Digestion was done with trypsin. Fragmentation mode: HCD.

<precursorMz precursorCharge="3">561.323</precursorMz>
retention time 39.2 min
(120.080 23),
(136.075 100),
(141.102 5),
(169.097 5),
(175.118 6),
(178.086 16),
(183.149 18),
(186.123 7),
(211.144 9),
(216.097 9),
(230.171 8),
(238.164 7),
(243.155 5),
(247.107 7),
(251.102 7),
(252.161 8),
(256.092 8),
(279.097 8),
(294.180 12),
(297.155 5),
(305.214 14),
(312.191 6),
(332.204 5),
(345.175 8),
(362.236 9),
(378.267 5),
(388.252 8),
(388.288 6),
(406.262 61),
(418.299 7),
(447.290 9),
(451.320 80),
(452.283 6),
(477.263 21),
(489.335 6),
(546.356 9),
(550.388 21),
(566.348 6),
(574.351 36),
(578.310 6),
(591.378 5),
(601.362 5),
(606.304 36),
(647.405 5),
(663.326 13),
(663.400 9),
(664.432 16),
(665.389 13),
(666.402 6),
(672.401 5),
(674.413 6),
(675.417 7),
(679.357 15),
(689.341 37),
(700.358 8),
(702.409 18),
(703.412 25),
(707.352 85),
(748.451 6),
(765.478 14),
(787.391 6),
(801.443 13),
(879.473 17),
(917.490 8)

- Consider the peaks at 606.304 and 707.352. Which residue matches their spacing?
  For a gap of 101.048, the match is threonine (T), with residue mass 101.048.

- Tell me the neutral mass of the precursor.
  Subtract 1.00728 from the m/z and multiply the result by 3: 1680.947 Da.

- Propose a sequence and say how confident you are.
  #1 [TMTpro]-GDETPLTNVK[TMTpro] | 0.99

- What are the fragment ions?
  451.32 -> y1, 550.39 -> y2, 664.43 -> y3, 765.48 -> y4, 362.24 -> b1, 477.26 -> b2, 606.30 -> b3, 707.35 -> b4, 917.49 -> b6, 647.41 -> y3-NH3, 748.45 -> y4-NH3, 689.34 -> b4-H2O, 578.31 -> a3, 679.36 -> a4, 294.18 -> int(TPL-H2O), 312.19 -> int(TPL), 305.21 -> whole tag

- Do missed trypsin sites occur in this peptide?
  Missed cleavages: none.